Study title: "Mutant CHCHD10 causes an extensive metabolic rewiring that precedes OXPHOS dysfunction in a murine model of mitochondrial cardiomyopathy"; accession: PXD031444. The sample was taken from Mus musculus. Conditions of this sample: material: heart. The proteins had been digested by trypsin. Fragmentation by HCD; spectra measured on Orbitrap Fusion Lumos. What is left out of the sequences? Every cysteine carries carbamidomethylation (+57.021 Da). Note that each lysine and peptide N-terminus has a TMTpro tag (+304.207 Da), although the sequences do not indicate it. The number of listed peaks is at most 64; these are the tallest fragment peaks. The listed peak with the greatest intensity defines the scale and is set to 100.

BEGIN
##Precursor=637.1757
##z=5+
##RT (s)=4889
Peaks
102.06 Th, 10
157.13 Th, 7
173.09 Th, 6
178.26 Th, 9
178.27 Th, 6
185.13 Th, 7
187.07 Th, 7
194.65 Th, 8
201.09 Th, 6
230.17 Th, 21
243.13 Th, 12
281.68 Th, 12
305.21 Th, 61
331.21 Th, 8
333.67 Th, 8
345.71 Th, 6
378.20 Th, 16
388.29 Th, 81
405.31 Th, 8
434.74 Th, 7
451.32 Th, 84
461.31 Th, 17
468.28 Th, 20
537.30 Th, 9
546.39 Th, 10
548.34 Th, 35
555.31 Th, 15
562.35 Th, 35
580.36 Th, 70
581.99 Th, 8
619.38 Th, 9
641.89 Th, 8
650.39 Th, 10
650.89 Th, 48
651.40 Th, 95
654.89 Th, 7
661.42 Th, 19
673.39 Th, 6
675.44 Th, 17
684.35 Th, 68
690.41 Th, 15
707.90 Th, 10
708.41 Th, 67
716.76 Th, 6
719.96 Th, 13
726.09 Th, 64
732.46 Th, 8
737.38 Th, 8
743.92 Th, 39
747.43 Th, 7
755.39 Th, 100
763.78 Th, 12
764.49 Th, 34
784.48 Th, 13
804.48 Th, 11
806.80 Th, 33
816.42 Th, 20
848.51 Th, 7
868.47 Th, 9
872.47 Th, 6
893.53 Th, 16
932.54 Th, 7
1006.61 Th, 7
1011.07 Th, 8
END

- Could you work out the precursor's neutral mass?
  Take the m/z, subtract 1.00728, multiply what remains by 5, and you get 3180.842 Da.

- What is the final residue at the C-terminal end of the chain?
  K (lysine).

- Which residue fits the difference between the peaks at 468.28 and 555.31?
  The observed gap, 87.03, agrees with the residue mass of serine (S), 87.03.

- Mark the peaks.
  451.32 (y1 +K) | 580.36 (y2 +E) | 651.40 (y3 +A) | 764.49 (y4 +L) | 893.53 (y5 +E) | 1006.61 (y6 +L) | 719.96 (y7^2+ +K) | 784.48 (y8^2+ +E) | 848.51 (y9^2+ +Q) | 468.28 (b1 +Y) | 555.31 (b2 +S) | 684.35 (b3 +E) | 755.39 (b4 +A) | 868.47 (b5 +L) | 650.89 (b6^2+ +K) | 708.41 (b7^2+ +D) | 743.92 (b8^2+ +A) | 872.47 (b10^2+ +QE) | 726.09 (b11^3+ +K) | 763.78 (b12^3+ +L) | 806.80 (b13^3+ +E) | 562.35 (y2-H2O) | 281.68 (y2-H2O^2+) | 932.54 (y11-H2O^2+) | 537.30 (b2-H2O) | 737.38 (b4-H2O) | 641.89 (b6-H2O^2+) | 157.13 (int AL-CO) | 173.09 (int EA-CO) | 185.13 (int AL) | 187.07 (int DA) | 201.09 (int EA) | 243.13 (int LE) | 546.39 (int LK) | 548.34 (int KD) | 619.38 (int KDA) | 661.42 (int LKD) | 675.44 (int EKL) | 690.41 (int QEK) | 732.46 (int ALKD) | 747.43 (int KDAQ) | 804.48 (int EKLE) | 102.06 (E immonium) | 305.21 (whole tag)

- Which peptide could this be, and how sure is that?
  YSEALKDAQEKLELAEK (99%)

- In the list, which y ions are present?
  y1, y2, y3, y4, y5, y6, y7, y8 and y9.

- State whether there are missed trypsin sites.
  Yes: after K6 and K11 (2 in all).

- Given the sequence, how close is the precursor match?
  The calculated m/z comes out at 637.1750, for an error of +1.0 ppm.

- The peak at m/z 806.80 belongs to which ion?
  You are looking at b13^3+ at m/z 806.80, which corresponds to the first 13 residues (YSEALKDAQEKLE), charge 3+.